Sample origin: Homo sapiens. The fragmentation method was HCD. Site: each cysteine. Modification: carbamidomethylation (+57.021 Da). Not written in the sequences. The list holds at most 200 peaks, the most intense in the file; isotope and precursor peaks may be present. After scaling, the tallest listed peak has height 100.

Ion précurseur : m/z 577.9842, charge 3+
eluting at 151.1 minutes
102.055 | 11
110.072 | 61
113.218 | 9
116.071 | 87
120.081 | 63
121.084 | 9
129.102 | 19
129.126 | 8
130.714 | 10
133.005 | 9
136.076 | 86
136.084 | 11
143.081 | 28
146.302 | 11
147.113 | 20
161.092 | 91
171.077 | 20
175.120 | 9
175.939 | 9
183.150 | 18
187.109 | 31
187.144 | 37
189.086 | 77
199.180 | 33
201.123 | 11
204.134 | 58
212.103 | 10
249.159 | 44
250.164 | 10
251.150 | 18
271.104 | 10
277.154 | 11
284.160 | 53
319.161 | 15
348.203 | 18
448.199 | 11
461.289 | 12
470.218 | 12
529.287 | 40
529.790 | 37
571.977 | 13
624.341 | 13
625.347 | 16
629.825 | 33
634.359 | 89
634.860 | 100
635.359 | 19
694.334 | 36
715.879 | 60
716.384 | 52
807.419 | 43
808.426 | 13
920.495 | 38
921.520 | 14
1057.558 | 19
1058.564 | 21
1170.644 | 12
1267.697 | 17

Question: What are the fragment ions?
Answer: [(147.113, "y1"), (204.134, "y2"), (319.161, "y3"), (448.199, "y4"), (694.334, "y6"), (807.419, "y7"), (920.495, "y8"), (1057.558, "y9"), (529.287, "y9++"), (1170.644, "y10"), (1267.697, "y11"), (634.359, "y11++"), (715.879, "y12++"), (189.086, "b2"), (129.102, "y1-H2O"), (187.109, "y2-NH3"), (625.347, "y11-H2O++"), (171.077, "b2-H2O"), (284.160, "b3-H2O"), (161.092, "a2"), (571.977, "precursor-H2O+++"), (249.159, "int LY-CO"), (251.150, "int LH"), (277.154, "int LY"), (348.203, "int PLH"), (102.055, "Imm-E"), (110.072, "Imm-H"), (120.081, "Imm-F"), (136.076, "Imm-Y"), (121.084, "Imm-F 13C"), (250.164, "int LY-CO 13C"), (529.790, "y9++ 13C"), (634.860, "y11++ 13C"), (635.359, "y11++ 13C2"), (716.384, "y12++ 13C"), (808.426, "y7 13C"), (1058.564, "y9 13C")]

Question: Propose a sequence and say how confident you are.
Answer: STLYPLHILFVEDGK - 99%

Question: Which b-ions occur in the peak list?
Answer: b2.

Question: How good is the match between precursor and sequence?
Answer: The error is +3.7 ppm, given a calculated m/z of 577.9821.

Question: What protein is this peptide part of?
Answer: AP-1 complex subunit beta-1 (AP1B1, Q10567), residues 826 to 840.